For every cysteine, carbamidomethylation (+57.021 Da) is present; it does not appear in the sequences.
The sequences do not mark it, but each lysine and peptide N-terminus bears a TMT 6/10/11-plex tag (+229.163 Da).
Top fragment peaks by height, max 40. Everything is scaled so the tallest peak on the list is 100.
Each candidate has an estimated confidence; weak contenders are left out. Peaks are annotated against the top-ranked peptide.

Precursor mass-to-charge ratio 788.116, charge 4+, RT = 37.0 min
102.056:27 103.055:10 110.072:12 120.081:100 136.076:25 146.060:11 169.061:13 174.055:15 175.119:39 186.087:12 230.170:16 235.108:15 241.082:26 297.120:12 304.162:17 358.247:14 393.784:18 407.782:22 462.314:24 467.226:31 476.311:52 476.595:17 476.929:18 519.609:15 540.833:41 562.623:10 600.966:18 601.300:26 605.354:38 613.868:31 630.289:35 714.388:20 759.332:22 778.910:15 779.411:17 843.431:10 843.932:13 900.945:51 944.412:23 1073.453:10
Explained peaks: 175.119 (y1 +R), 304.162 (y2 +E), 467.226 (y3 +Y), 630.289 (y4 +Y), 759.332 (y5 +E), 944.412 (y7 +GQ), 1073.453 (y8 +E), 358.247 (b2²⁺ +KQ), 407.782 (b3²⁺ +V), 476.311 (b4²⁺ +H), 540.833 (b5²⁺ +E), 605.354 (b6²⁺ +E), 714.388 (b7²⁺ +W(+31.99)), 476.595 (b7³⁺), 778.910 (b8²⁺ +E), 519.609 (b8³⁺), 843.431 (b9²⁺ +E), 562.623 (b9³⁺), 900.945 (b10²⁺ +D), 600.966 (b10³⁺), 186.087 (int GQ), 102.056 (imm(E)), 110.072 (imm(H)), 120.081 (imm(F)), 136.076 (imm(Y)), 230.170 (intact tag), 476.929 (b7³⁺ M+1), 601.300 (b10³⁺ M+1), 779.411 (b8²⁺ M+1), 843.932 (b9²⁺ M+1)
Best candidate: KQVHEEW(+31.99)EEDFEEGQEYYER
ID confidence: 90%
Competing matches: none close
Calculated mass: 3148.4303 Da | Matched intensity: 81% | Cleavages seen: 16 of 19 | Measured neutral mass: 3148.435 Da | Order not fixed by the main ion series: K1-Q2, F11-E12, G14-Q15

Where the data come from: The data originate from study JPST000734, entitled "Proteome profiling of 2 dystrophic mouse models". The sample derives from Mus musculus. Recorded for this sample: strain: C57BL/6 background; material: tibialis anterior muscle; health: mixed: healthy and Duchenne muscular dystrophy models; multiplexed genotypes: wild type, mdx, mdx52 (3 mice each); fraction: IEF fraction 33. Digestion was done with trypsin. Mass spectrometer Q Exactive, fragmentation HCD.